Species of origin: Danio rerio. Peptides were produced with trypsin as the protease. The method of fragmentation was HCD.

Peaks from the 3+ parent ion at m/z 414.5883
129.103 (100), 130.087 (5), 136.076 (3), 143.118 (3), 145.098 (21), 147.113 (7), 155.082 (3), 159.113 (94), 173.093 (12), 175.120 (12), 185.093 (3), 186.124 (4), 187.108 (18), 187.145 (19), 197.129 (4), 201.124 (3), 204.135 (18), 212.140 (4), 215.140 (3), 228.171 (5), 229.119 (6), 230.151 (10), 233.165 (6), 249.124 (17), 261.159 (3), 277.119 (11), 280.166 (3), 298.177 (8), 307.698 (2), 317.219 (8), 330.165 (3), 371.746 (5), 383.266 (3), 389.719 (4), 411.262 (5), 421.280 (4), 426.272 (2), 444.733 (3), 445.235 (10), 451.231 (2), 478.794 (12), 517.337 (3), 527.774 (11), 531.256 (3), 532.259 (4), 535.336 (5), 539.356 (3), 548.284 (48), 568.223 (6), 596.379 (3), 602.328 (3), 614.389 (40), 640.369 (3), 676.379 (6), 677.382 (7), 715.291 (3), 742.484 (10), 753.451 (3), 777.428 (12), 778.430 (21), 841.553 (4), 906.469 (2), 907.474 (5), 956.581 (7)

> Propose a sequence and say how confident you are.
ATIDVKPSIIGK
Reliability: 99%

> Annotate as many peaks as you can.
129.10  y1-H2O
159.11  y3 2+
614.39  y6
145.10  a2
187.15  internal TI-CO
204.14  y2
187.11  y2-NH3
173.09  b2
478.79  y9 2+
742.48  y7
298.18  internal PSI
317.22  y3
147.11  y1
956.58  y9
229.12  internal ID
130.09  y1-NH3
411.26  internal PSII
371.75  y7 2+
228.17  internal VK
535.34  y10 2+
186.12  y2-H2O
197.13  internal TI-H2O
421.28  y8 2+
841.55  y8
201.12  internal SI
185.09  internal PS
517.34  y5
215.14  internal TI
280.17  internal PSI-H2O
155.08  b2-H2O
330.17  internal TID
596.38  y6-H2O
426.27  internal KPSI
307.70  y6 2+
Another precursor seems to contribute: SVFETKPFER, 3+, precursor 413.88. Ions: y1 175.12, y3 451.23, y4 548.28, y5 676.38, y6 777.43, y7 906.47